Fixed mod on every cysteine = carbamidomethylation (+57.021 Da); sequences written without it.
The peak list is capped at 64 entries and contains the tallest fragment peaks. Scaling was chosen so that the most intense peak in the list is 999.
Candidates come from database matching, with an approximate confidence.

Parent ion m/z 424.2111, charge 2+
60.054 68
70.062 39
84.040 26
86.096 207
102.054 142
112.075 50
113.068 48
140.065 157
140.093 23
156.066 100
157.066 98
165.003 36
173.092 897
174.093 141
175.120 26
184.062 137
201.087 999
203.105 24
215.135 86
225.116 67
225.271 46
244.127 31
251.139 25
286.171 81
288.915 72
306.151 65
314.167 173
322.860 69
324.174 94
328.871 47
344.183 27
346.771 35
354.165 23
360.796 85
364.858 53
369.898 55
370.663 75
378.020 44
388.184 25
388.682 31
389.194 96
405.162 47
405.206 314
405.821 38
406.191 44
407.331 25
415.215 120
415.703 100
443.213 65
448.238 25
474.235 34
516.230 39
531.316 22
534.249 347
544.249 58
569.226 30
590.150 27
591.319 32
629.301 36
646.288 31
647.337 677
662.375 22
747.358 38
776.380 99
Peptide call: AEIETER (confidence 95%)
Mods: none
Molecular formula: C34H58N10O15
Calculated monoisotopic mass: 846.4083 Da
Explained intensity: 64%
Bonds covered: 5 of 6
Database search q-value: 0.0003
Source protein: ATP synthase subunit H (atpH, I3R1C5)
Neutral mass: 846.408 Da
Identified fragments:
60.054 68 ?
70.062 39 ?
84.040 26 ?
86.096 207 L/I immonium
102.054 142 E immonium
112.075 50 ?
113.068 48 ?
140.065 157 ?
140.093 23 ?
156.066 100 ?
157.066 98 ?
165.003 36 ?
173.092 897 a2
174.093 141 ?
175.120 26 y1
184.062 137 ?
201.087 999 b2
203.105 24 ?
215.135 86 ?
225.116 67 ?
225.271 46 ?
244.127 31 ?
251.139 25 ?
286.171 81 a3
288.915 72 ?
306.151 65 ?
314.167 173 b3
322.860 69 ?
324.174 94 y5²⁺
328.871 47 ?
344.183 27 int(IET)
346.771 35 ?
354.165 23 ?
360.796 85 ?
364.858 53 ?
369.898 55 ?
370.663 75 ?
378.020 44 ?
388.184 25 y3-NH3
388.682 31 ?
389.194 96 ?
405.162 47 ?
405.206 314 y3
405.821 38 ?
406.191 44 ?
407.331 25 ?
415.215 120 a4
415.703 100 p-NH3²⁺
443.213 65 b4
448.238 25 ?
474.235 34 ?
516.230 39 ?
531.316 22 ?
534.249 347 y4
544.249 58 ?
569.226 30 ?
590.150 27 ?
591.319 32 ?
629.301 36 ?
646.288 31 ?
647.337 677 y5
662.375 22 ?
747.358 38 ?
776.380 99 y6

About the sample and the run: In terms of species, the sample is from Haloferax mediterranei ATCC 33500. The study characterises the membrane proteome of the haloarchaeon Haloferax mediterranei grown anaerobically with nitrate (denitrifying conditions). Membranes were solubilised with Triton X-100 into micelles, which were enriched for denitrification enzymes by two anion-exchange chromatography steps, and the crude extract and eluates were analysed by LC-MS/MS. The sample: strain: R-4 (ATCC 33500); material: membrane fraction (detergent micelles); genotype: wild type; treatment: anaerobic with 50 mM nitrate (denitrifying); time: 6 days anaerobic incubation; medium: 20% salt water with 0.5% yeast extract; extract: Triton X-100 solubilised membrane proteins; method: reversed-phase peptide LC, positive ESI QTOF, Auto MS/MS. The digestion used trypsin. The technique used to fragment the peptides was CID.